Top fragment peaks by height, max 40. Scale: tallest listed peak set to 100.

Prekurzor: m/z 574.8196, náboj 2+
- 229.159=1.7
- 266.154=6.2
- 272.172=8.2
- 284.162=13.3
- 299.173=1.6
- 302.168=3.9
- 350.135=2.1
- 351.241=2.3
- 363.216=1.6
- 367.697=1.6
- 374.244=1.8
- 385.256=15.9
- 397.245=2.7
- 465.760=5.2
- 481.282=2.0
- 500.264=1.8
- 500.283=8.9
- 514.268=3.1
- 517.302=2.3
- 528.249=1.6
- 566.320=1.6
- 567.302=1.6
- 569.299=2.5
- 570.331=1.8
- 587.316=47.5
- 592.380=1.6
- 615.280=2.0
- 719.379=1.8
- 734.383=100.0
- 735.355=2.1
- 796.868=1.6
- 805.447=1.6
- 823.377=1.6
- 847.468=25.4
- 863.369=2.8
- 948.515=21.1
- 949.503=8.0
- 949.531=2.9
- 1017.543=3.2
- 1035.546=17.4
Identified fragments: y6 at 734.38 | y5 at 587.32 | y7 at 847.47 | y8 at 948.52 | y9 at 1035.55 | y3 at 385.26 | b3-18 at 284.16 | y4 at 500.28 | y2 at 272.17 | y8-18^2+ at 465.76 | b3 at 302.17 | y9-18 at 1017.54 | b4-18 at 397.25 | y5-18 at 569.30 | FSD internal at 350.14 | y6^2+ at 367.70
Putative IDs:
1) LSTLFSDIPR 99%
Modified residues: none; Elemental formula: C52H85N13O16; Mass error: +0.8 ppm; Stretches of unproven order: P9-R10

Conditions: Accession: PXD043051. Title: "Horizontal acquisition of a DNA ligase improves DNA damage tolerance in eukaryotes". This sample is of Adineta vaga origin. The digest was prepared with trypsin. Acquisition was done on timsTOF Pro.